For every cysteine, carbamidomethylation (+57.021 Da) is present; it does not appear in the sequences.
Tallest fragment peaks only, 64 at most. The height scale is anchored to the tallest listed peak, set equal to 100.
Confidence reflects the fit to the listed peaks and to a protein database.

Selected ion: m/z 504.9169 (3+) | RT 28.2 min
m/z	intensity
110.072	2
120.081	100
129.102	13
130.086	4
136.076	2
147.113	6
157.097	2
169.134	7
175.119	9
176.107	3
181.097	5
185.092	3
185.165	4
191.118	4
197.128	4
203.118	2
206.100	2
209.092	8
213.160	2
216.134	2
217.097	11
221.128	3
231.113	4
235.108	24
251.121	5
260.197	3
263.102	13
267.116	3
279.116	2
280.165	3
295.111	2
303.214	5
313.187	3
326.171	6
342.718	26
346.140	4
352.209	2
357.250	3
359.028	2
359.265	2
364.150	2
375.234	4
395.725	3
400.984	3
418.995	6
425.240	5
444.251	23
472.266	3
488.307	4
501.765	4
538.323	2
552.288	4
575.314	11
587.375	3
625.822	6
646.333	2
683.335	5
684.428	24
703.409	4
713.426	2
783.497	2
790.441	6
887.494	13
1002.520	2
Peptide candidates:
1. FDFTDPSKAESIR 99%
Mods: none
Monoisotopic mass: 1511.7256 Da
Observed mass: 1511.729 Da
Peak identities:
120.081,Imm-F
157.097,internal PS-CO
175.119,y1
185.092,internal PS
216.134,internal SK
235.108,a2
263.102,b2
313.187,internal PSK
346.140,internal DFT-H2O
352.209,y6²⁺
364.150,internal DFT
375.234,y3
395.725,y7²⁺
444.251,y8²⁺
501.765,y9²⁺
552.288,y10²⁺
575.314,y5
625.822,y11²⁺
683.335,y12²⁺
703.409,y6
790.441,y7
887.494,y8
1002.520,y9
Probable co-eluting peptide: EPVPVEVLK (2+, m/z 505.30): y1 147.113, y2 260.197, b3 326.171, y3 359.265, y4 488.307, y5 587.375, y6 684.428, y7 783.497

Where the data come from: Origin (species): Aliivibrio salmonicida LFI1238. Sample conditions: strain: LFI1238; medium: minimal medium with 1% beta-chitin as sole carbon source; time: mid-exponential phase. The protease used was trypsin. Peptides were fragmented with HCD and the spectra were recorded on Q Exactive.